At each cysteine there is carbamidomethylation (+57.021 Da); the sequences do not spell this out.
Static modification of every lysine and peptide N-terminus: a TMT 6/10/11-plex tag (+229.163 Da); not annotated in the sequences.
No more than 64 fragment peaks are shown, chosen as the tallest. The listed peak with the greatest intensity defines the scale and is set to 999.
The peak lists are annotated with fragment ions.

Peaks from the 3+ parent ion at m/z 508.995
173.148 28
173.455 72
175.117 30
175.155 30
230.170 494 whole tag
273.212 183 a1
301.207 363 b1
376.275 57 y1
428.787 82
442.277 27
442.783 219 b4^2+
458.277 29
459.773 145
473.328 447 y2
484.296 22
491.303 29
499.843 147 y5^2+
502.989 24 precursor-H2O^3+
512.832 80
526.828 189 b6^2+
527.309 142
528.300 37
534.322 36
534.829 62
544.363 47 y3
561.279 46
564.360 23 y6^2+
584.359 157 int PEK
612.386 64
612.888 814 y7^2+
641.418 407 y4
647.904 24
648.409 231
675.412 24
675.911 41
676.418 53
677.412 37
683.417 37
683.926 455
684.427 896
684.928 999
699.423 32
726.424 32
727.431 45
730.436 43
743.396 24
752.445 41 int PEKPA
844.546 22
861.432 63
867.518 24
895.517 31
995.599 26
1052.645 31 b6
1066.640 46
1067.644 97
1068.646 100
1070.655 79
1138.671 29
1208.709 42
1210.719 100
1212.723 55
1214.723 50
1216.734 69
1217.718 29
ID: APEKPAPK 99%
Bonds covered: 7 of 7; Measured neutral mass: 1523.963 Da

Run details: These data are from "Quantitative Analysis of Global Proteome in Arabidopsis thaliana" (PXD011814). Species: Arabidopsis thaliana. Sample conditions: material: seedling. The sample was digested using trypsin. Tandem mass spectra were obtained on Q Exactive by means of HCD fragmentation.